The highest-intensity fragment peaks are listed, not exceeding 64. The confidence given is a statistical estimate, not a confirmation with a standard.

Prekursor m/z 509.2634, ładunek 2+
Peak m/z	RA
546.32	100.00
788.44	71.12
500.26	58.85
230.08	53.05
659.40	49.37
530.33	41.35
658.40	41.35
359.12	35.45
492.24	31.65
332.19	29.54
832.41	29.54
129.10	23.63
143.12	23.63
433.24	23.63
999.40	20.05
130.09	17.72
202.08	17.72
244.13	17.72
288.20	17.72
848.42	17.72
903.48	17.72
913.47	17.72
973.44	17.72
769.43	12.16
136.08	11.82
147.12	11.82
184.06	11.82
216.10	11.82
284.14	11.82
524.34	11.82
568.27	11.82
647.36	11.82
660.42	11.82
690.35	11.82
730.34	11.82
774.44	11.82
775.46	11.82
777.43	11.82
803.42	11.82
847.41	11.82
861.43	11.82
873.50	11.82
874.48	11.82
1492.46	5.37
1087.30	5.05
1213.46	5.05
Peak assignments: [(332.19, "y3"), (433.24, "y4"), (546.32, "y5"), (659.40, "y6"), (788.44, "y7"), (903.48, "y8"), (230.08, "b2"), (359.12, "b3"), (244.13, "y2-NH3"), (202.08, "a2"), (500.26, "parent-H2O++")]
Best match: NDELLTANK - very strong, 99%
PTMs: none
Mass error: -1.6 ppm
Explained intensity: 46%
Cleavages seen: 6 of 8
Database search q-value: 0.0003

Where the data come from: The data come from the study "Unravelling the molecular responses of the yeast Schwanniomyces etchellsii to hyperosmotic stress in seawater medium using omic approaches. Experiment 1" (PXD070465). The sample: organism: Schwanniomyces etchellsii; strain: CECT 11406; material: yeast cells. Peptides were produced with trypsin as the protease. Tandem mass spectra were obtained on TripleTOF 6600+.